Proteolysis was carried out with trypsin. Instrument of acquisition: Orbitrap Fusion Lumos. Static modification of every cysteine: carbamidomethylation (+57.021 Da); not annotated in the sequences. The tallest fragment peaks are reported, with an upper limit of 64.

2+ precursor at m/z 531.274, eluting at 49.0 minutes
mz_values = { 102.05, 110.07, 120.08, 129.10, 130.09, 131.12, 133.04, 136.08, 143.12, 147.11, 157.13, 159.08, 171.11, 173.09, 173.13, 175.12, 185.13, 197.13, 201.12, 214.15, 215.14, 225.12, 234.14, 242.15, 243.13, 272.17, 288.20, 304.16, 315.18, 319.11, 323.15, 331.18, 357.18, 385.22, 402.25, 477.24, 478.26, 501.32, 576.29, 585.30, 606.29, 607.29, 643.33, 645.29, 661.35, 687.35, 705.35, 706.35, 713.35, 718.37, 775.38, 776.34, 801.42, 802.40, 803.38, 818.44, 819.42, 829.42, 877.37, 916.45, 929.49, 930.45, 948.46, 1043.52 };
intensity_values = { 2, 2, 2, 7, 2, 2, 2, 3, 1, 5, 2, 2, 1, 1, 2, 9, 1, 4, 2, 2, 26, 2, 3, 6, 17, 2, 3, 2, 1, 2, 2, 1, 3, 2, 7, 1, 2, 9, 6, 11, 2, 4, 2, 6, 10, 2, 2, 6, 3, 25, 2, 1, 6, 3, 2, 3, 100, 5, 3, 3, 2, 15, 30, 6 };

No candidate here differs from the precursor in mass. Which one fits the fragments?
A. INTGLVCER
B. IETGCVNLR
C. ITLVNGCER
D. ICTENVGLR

B, sequence IETGCVNLR. b and y ions that find a matching peak: 3 for A, 10 for B, 4 for C and 3 for D.

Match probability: 99%
Peaks accounted for:
* 175.12 = y1
* 288.20 = y2
* 402.25 = y3
* 501.32 = y4
* 661.35 = y5
* 331.18 = y5++
* 718.37 = y6
* 819.42 = y7
* 948.46 = y8
* 243.13 = b2
* 385.22 = y3-NH3
* 802.40 = y7-NH3
* 930.45 = y8-H2O
* 225.12 = b2-H2O
* 215.14 = a2
* 159.08 = internal TG
* 319.11 = internal TGC
* 133.04 = imm. C(cam)